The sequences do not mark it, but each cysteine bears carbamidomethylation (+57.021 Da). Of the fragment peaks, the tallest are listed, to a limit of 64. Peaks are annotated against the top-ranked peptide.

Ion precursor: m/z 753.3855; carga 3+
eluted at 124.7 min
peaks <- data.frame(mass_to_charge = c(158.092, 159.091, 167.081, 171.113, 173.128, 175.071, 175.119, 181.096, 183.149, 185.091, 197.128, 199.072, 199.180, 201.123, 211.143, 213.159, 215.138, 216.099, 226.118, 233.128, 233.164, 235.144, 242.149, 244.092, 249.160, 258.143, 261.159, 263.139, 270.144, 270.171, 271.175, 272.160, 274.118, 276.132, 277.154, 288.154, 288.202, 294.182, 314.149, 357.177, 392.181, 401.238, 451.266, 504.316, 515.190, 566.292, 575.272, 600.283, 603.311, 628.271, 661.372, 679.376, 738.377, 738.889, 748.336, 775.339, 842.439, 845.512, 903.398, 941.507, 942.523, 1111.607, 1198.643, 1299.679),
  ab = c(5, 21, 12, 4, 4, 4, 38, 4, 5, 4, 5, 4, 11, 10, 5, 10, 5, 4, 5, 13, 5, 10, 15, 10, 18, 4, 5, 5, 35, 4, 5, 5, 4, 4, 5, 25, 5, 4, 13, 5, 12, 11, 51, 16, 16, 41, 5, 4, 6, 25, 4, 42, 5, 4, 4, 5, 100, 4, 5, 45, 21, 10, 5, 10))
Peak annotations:
842.439 → y6
451.266 → y3
941.507 → y7
679.376 → y5
566.292 → y4
175.119 → y1
270.144 → b3-H2O
288.154 → b3
159.091 → Imm-W
249.160 → int YL-CO
242.149 → int IQ
392.181 → int YLD
401.238 → b4
244.092 → int QD
213.159 → int LV
1111.607 → y9
235.144 → int VY-CO
201.123 → int SL
1198.643 → y10
288.202 → y2
277.154 → int YL
357.177 → int IQD
271.175 → y2-NH3
263.139 → int VY
158.092 → y1-NH3
175.071 → b2
173.128 → int SL-CO
258.143 → int SGL
216.099 → int QD-CO
171.113 → int GL
Call: SSLIQDWETSGLVYLDYIR, probability 0.99
Modified residues: none
Calculated mass: 2257.1267 Da
Mass error: +3.5 ppm
Matched intensity: 69%
Bonds covered: 12 of 18
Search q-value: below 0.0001
Measured neutral mass: 2257.135 Da
Residues whose order the peaks leave open: Q5-T9, G11-L12

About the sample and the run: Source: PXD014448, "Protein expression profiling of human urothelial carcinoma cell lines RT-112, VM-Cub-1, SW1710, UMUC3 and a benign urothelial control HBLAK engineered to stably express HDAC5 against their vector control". The sample is from Homo sapiens. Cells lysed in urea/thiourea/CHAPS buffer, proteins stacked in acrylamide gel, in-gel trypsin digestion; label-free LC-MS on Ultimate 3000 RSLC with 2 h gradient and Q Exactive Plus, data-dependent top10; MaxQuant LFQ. Experimental condition: strain: UM-UC-3; material: cultured cells; genotype: HDAC5 overexpression (lentiviral); health: urothelial carcinoma; medium: DMEM GlutaMAX with 10% fetal calf serum. The protein sample was treated with trypsin for digestion. The fragments were produced by HCD.